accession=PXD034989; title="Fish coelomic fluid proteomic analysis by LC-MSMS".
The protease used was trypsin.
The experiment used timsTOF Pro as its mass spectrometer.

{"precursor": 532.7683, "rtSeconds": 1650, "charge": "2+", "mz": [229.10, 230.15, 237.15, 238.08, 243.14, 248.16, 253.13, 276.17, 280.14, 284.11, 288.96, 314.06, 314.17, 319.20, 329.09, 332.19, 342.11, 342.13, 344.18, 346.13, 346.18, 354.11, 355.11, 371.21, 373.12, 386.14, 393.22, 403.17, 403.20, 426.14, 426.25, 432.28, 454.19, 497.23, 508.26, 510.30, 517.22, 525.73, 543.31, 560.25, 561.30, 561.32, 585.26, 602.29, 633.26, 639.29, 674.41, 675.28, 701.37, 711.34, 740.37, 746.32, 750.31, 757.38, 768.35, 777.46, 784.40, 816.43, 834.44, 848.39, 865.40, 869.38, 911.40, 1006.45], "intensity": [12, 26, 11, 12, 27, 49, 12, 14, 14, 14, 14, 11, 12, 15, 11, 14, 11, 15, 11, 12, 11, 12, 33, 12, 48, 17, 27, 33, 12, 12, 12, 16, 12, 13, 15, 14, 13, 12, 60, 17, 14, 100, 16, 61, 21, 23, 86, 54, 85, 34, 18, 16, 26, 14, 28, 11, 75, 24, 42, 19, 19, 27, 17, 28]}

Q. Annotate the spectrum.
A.
248.16: y(2)
319.20: y(3)
432.28: y(4)
561.32: y(5)
674.41: y(6)
834.44: y(7)
633.26: b(5)
230.15: y(2)-H2O
543.31: y(5)-H2O
816.43: y(7)-H2O
373.12: b(3)-H2O
314.17: internal ELA
403.17: internal C[Carbamidomethyl]IE

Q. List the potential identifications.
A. ETC[Carbamidomethyl]IELATK, probability 99%

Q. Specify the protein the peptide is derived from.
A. C3/C5 convertase (LOC106602980, A0A1S3RH23, Salmo salar), residues 653 to 661 (not unique: other genes encoding it, 1).

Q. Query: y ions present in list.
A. y2, y3, y4, y5, y6 and y7.

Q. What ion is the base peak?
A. The peak at m/z 561.32 is the ion y(5), which here means the last 5 residues (ELATK), charge 1+.